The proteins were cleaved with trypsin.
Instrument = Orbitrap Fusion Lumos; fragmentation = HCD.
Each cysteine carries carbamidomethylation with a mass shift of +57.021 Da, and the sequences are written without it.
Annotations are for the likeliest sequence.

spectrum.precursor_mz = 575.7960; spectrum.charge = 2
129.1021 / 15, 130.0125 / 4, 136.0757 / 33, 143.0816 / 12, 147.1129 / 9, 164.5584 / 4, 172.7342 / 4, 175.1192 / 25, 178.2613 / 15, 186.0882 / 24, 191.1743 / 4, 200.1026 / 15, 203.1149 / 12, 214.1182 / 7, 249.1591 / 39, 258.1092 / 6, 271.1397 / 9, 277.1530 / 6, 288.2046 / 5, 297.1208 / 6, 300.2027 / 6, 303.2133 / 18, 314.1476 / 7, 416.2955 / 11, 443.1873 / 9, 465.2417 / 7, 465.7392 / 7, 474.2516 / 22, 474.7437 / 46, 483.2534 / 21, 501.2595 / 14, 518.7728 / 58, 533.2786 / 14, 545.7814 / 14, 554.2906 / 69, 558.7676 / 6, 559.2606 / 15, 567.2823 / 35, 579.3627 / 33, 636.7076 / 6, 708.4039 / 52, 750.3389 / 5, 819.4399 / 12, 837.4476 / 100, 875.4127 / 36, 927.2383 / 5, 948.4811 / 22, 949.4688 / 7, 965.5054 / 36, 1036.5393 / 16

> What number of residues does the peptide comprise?
9 residues in total.

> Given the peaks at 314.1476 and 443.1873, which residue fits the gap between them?
Gap 129.0397: glutamate (E), residue mass 129.0426.

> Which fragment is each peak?
837.4476 y6 | 518.7728 y8++ | 708.4039 y5 | 474.7437 y7-NH3++ | 249.1591 YI-CO internal | 965.5054 y7 | 567.2823 p-NH3++ | 579.3627 y4 | 136.0757 Y immonium | 175.1192 y1 | 186.0882 b2 | 948.4811 y7-NH3 | 474.2516 y7-H2O++ | 483.2534 y7++ | 303.2133 y2 | 1036.5393 y8 | 200.1026 AQ internal | 819.4399 y6-H2O | 416.2955 y3 | 443.1873 b4 | 314.1476 b3 | 258.1092 QE internal | 277.1530 YI internal | 297.1208 b3-NH3

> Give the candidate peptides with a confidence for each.
[+43.0058]-AAQEEYIKR
How sure: 85%

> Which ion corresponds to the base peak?
The peak at m/z 837.4476 is assigned to y6, which represents the last 6 residues (EEYIKR), charge 1+.

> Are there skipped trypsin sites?
Number missed: 1, directly after K8.

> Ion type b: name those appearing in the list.
b2, b3 and b4.